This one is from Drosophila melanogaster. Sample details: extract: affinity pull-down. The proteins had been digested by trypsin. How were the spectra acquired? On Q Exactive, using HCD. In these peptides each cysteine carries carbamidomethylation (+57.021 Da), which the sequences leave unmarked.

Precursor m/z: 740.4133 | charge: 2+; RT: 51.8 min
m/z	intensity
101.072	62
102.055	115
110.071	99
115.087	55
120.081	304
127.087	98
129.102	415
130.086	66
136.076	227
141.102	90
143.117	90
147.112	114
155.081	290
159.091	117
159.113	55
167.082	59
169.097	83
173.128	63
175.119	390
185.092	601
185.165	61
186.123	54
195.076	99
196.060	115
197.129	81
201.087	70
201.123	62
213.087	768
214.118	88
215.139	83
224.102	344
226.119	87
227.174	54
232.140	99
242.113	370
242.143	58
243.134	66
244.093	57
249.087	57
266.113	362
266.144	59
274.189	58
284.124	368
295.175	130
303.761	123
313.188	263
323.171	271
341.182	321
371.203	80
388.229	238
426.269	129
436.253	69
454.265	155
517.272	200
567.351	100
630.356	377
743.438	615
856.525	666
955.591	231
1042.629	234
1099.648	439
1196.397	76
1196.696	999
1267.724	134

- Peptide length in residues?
  The peptide has 14 residues.

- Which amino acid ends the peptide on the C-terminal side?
  The residue is arginine (R).

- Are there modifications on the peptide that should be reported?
  No, none.

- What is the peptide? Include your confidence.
  DPAPGSVILLENVR
How sure: 0.99
Alternatives: none

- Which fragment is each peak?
  - immonium E, 102.06
- int(PG-CO), 127.09
- int(PA-CO), 141.10
- int(PG), 155.08
- int(PA), 169.10
- y1, 175.12
- a2, 185.09
- int(NV-CO), 186.12
- b2-H2O, 195.08
- b2, 213.09
- int(NV), 214.12
- int(LE-CO), 215.14
- int(PGS-H2O), 224.10
- int(APG), 226.12
- int(IL), 227.17
- int(PGS), 242.11
- int(LE), 243.13
- int(EN), 244.09
- b3-H2O, 266.11
- y2, 274.19
- b3, 284.12
- int(PAPG), 323.17
- int(PGSV), 341.18
- y3-NH3, 371.20
- y3, 388.23
- int(PGSVI), 454.27
- y4, 517.27
- int(PGSVIL), 567.35
- y5, 630.36
- y6, 743.44
- y7, 856.53
- y8, 955.59
- y9, 1042.63
- y10, 1099.65
- y11, 1196.70
- y12, 1267.72

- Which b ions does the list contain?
  b2 and b3.

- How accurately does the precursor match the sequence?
  Error in ppm: +1.9 (calculated m/z 740.4119).

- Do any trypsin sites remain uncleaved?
  It has none.

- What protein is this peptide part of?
  Phosphoglycerate kinase (Pgk, Q01604), residues 108 to 121.